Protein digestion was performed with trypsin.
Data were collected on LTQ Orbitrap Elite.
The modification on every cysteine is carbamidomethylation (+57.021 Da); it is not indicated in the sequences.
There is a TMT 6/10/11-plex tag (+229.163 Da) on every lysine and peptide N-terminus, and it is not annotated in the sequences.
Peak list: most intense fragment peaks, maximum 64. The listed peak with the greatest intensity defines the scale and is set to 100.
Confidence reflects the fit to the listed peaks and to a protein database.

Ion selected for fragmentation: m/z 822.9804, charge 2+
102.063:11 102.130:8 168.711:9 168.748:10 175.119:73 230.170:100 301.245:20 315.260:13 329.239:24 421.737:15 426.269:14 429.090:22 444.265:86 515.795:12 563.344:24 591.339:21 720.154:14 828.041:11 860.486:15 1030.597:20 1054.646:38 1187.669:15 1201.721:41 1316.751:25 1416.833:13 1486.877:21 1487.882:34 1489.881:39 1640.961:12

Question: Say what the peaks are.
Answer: 175.119 (y1), 230.170 (cleaved tag), 301.245 (a1), 329.239 (b1), 444.265 (b2), 563.344 (a3), 591.339 (b3), 860.486 (b6), 1030.597 (b8), 1054.646 (y10), 1201.721 (y11), 1316.751 (y12)

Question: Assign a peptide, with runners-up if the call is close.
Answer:
1. VDFPTAIGVVLER (high, 99%)